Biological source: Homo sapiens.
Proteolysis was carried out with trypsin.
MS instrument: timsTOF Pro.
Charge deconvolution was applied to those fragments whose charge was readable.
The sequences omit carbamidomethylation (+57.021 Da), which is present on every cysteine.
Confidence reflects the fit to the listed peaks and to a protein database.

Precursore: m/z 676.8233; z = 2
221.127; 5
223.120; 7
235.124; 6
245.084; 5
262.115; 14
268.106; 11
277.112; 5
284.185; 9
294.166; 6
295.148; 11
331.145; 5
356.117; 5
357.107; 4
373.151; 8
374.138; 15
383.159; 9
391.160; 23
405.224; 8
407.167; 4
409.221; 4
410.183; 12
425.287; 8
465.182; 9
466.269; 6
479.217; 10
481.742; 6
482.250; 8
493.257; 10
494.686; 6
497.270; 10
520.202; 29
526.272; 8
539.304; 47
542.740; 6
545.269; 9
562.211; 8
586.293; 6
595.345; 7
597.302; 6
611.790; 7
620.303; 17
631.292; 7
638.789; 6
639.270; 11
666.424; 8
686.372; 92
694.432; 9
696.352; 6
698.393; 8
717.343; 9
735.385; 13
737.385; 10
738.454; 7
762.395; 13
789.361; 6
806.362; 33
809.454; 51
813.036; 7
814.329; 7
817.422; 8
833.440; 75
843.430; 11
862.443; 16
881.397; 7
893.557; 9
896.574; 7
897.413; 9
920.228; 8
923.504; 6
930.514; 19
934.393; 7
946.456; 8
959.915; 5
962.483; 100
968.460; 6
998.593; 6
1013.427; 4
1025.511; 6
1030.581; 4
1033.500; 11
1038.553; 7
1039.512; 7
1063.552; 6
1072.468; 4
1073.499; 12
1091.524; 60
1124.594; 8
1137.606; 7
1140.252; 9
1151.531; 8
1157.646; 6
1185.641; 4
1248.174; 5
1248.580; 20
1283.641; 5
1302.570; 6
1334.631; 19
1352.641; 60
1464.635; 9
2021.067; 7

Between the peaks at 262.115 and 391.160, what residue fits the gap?
Observed difference: 129.045. Matching residue: glutamate (E). Residue mass: 129.043.

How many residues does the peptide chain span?
Its length is 10 residues.

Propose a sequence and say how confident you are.
NFEEFFNLHR
Confidence in the match: 0.99

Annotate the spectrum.
y7 962.483, y5 686.372, y6 833.440, y8 1091.524, parent 1352.641, y4 539.304, b4 520.202, b3 391.160, b3-17 374.138, b2 262.115, y2-17 295.148, b3-18 373.151, b6 814.329, y2-18 294.166, y7^2 481.742

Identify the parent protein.
Interferon-induced GTP-binding protein Mx1 (MX1, P20591), residues 491 to 500.

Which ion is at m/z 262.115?
m/z 262.115 = b2; the first 2 residues (NF), charge 1+.

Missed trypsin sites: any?
No, none.

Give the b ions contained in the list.
b2, b3, b4 and b6.